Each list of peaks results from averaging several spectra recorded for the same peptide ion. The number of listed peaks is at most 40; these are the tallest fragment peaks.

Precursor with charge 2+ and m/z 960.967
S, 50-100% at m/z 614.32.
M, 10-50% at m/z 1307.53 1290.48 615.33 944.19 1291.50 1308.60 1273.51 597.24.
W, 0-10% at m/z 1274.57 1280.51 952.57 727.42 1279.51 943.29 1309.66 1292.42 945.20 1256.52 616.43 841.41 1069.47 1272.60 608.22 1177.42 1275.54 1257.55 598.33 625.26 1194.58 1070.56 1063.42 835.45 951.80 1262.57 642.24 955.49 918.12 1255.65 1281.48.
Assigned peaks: y5-NH3 597.24, y5-NH3 iso1 598.33, y5 614.32, y5 iso1 615.33, b6-NH3 625.26, y6 727.42, y7 841.41, y9 1069.47, y9 iso1 1070.56, b11-NH3 1177.42, b11 1194.58, b12-NH3 1290.48, b12-NH3 iso1 1291.50, b12 1307.53, b12 iso1 1308.60
Shortlist: {"LGNENNPLNNNIPNNNR": 0.90}
Elemental formula: C77H125N29O29

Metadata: Sample source (organism): Plasmodium falciparum. Fragmentation used: CID. MS2 resolution: low (0.5 m/z tolerance).